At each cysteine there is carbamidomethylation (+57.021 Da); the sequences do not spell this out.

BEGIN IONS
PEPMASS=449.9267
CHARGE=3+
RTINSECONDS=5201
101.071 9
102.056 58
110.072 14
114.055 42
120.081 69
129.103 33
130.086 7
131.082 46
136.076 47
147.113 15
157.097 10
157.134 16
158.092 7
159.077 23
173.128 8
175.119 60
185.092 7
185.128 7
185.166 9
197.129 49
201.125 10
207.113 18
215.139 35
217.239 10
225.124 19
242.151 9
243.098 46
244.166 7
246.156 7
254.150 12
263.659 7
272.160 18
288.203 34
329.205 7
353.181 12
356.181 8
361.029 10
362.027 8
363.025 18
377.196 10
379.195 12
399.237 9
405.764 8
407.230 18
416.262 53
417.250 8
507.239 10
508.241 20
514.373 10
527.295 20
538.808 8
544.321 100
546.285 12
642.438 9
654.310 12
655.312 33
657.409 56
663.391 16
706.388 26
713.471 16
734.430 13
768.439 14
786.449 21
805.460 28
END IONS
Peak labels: y1 147.113, y3 407.230, y6 706.388, y7 805.460, y10++ 538.808, b2 159.077, b3 272.160, y1-H2O 129.103, y1-NH3 130.086, b3-H2O 254.150, a2 131.082, a3 244.166, Imm-Y 136.076
Call: SALSAIVNGKPYK [0.99]
Modifications: none | Elemental formula: C61H102N16O18 | Monoisotopic mass: 1346.7558 Da | Precursor error: +1.8 ppm | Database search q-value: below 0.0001 | From protein: Acyl-CoA synthetase short-chain family member 3, mitochondrial (ACSS3, Q9H6R3) | Residues: 653-665 | Precursor neutral mass: 1346.758 Da | Order taken from the database: S1-A2, S4-I6, N8-K10, P11-Y12

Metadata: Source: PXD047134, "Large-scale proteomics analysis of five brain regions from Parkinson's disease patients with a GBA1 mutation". Sample organism: Homo sapiens. Tissue lysed in 5% SDS, S-Trap digestion with trypsin, nanoUPLC C18 (T3 HSS) 150 min gradient, Q Exactive HFX, data-dependent acquisition Top20. Experimental condition: material: brain tissue; clinical group: idiopathic Parkinson's disease. The protease here was trypsin. MS2 fragmentation method: HCD.